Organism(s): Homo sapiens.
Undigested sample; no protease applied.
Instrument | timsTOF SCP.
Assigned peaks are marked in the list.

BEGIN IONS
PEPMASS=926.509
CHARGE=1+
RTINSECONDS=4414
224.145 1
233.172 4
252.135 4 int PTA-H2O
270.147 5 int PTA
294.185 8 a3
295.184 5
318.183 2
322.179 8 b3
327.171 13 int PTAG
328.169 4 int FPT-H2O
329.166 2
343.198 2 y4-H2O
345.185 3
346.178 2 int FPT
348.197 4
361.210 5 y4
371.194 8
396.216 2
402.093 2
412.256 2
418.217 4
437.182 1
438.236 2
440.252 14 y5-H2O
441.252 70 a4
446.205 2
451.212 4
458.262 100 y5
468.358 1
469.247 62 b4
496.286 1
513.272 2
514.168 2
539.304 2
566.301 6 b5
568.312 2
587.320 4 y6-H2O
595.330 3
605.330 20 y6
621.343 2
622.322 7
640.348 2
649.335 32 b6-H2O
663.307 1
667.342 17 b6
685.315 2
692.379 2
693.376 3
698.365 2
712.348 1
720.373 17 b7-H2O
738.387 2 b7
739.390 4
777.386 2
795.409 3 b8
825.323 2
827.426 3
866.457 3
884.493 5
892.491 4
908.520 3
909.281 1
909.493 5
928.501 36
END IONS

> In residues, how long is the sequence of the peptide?
9 residues long.

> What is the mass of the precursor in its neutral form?
By the relation M = (m/z − 1.00728) × 1, M is 925.502 Da.

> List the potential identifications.
1. [Gln->pyro-Glu]-QPLFPTAGL 0.99

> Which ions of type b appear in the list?
b3, b4, b5, b6, b7 and b8.

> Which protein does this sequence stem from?
Signal-transducing adaptor protein 2 (STAP2, Q9UGK3), residues 376 to 384.

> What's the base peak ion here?
The ion at m/z 458.262 is y5, corresponding to the last 5 residues (PTAGL), charge 1+.